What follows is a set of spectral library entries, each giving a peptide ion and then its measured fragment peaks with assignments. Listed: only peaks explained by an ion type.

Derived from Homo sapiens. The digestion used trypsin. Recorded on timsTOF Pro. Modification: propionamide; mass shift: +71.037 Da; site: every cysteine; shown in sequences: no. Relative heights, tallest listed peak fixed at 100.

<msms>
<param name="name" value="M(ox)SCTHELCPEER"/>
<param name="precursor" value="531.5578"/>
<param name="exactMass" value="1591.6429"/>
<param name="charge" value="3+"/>
<moz>352.657 381.129 415.195 433.208 513.232 592.770 629.223 671.292 679.788 704.305 776.280 817.389 889.360 946.436 1083.490</moz>
<ab>19 15 26 13 23 14 42 12 19 100 17 56 14 57 16</ab>
<annotation>"y5^2" "a3" "y3-18" "y3" "y4-17" "y9^2" "b5-18" "y10-17^2" "y10^2" "y5" "b6" "y6" "b7" "y7" "y8"</annotation>
</msms>
How sure: 99%

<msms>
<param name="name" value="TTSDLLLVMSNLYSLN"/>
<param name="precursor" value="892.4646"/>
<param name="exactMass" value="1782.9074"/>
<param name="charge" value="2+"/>
<moz>246.148 315.168 405.161 446.210 496.245 500.235 518.247 613.319 631.329 726.404 744.412 810.401 825.474 843.480 941.439</moz>
<ab>19 17 20 23 19 31 43 58 100 44 100 16 37 70 43</ab>
<annotation>"y2" "y3-18" "b4" "internal MSNL" "y4" "b5-18" "b5" "b6-18" "b6" "b7-18" "b7" "y7" "b8-18" "b8" "y8"</annotation>
</msms>
How sure: 99%

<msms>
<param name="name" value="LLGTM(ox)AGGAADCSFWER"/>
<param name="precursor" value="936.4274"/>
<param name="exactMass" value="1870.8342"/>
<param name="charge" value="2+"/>
<moz>227.176 304.163 367.236 377.150 385.248 419.195 490.240 504.288 514.271 532.281 539.321 575.323 585.310 603.317 637.309 642.325 660.341 699.354 717.361 724.340 744.307 760.405 770.386 788.400 791.341 791.841 794.831 814.336 814.841 823.340 841.423 859.436 879.884 898.389 904.425 904.929 927.420 974.461 1013.413 1084.450 1148.511 1155.489 1212.510 1269.530 1340.568 1487.600</moz>
<ab>8 21 13 15 17 10 73 11 22 32 11 21 31 55 30 11 18 11 23 46 22 8 17 31 7 9 17 15 18 57 10 25 27 60 34 43 54 21 57 68 6 28 47 100 50 18</ab>
<annotation>"b2" "y2" "b4-18" "internal GTM(ox)A" "b4" "internal LGTM(ox)" "y3" "a5" "b5-18" "b5" "b6-64" "a6" "b6-18" "b6" "y4" "b7-18" "b7" "b8-18" "b8" "y5" "y13^2" "a9" "b9-18" "b9" "y15-64^2" "y15-64^2 M+1" "y14^2" "y15-18^2" "y15-18^2 M+1" "y15^2" "b10-18" "b10" "y16^2" "y6" "p-64^2" "p-64^2 M+1" "p-18^2" "b11" "y7" "y8" "b12" "y9" "y10" "y11" "y12" "y13"</annotation>
</msms>
How sure: 99%

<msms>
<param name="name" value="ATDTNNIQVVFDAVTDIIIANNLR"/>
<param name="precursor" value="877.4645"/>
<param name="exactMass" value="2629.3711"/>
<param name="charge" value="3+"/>
<moz>327.204 389.165 402.243 443.253 461.243 516.291 587.327 600.225 617.252 700.411 713.314 730.337 813.495 858.400 926.569 957.450 1039.494 1041.606 1056.539 1142.648 1389.668</moz>
<ab>8 7 7 13 14 39 62 9 13 100 36 36 85 13 19 10 7 12 24 40 16</ab>
<annotation>"internal QVV" "b4" "y3" "internal TDII" "internal VVFD" "y4" "y5" "b6-17" "b6" "y6" "b7-17" "b7" "y7" "b8" "y8" "b9" "b10-17" "y9" "b10" "y10" "b13"</annotation>
</msms>
How sure: 99%

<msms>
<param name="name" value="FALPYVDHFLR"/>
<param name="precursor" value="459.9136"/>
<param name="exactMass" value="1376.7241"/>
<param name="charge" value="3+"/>
<moz>233.128 253.093 261.123 261.161 349.521 384.713 393.719 435.270 475.221 475.251 475.752 499.228 523.773 555.299 572.332 670.333 687.360 768.405 769.407 786.424 949.488 1046.537</moz>
<ab>11 4 12 4 5 8 12 19 22 12 14 6 26 7 100 10 80 6 14 71 63 17</ab>
<annotation>"internal PY-28" "internal DH" "internal PY" "internal FL" "y8^3" "y6-18^2" "y6^2" "y3" "internal PYVD" "y7^2" "y7^2 M+1" "internal VDHF" "y8^2" "y4-17" "y4" "y5-17" "y5" "y6-18" "y6-17" "y6" "y7" "y8"</annotation>
</msms>
How sure: 99%